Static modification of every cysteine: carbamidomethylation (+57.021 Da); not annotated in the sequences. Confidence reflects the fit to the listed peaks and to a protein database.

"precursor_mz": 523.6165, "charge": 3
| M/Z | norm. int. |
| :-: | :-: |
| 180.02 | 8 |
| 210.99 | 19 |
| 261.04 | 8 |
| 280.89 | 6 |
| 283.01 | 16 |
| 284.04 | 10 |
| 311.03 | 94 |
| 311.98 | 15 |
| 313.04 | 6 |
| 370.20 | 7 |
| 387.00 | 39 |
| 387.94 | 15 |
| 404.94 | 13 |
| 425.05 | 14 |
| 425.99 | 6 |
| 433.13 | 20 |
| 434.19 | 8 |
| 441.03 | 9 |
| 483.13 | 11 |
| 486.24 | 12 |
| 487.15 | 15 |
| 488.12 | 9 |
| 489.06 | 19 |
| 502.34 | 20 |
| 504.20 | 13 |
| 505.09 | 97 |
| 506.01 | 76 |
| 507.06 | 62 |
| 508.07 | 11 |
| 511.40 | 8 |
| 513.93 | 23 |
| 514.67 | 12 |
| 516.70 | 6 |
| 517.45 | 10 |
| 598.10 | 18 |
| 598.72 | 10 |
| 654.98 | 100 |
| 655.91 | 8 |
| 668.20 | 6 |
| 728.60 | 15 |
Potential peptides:
- IM[Oxidation]LDIIDAIHAAEK, 75%
- LM[Oxidation]LDIIDAIHAAEK, 15%
These differ only by I and L, which have the same mass.
Observed mass: 1567.828 Da
Peak assignments, assuming the first:
mz,ion
654.98,y12(2+)
489.06,b4
728.60,y13(2+)
486.24,y13(3+)
598.72,y11(2+)
261.04,b2
370.20,y7(2+)
668.20,y6

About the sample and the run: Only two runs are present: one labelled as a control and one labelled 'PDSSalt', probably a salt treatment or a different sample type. The proteins underwent trypsin digestion. Precursor fragmentation: CID. Low-resolution MS/MS; allow 0.5 m/z on fragment masses.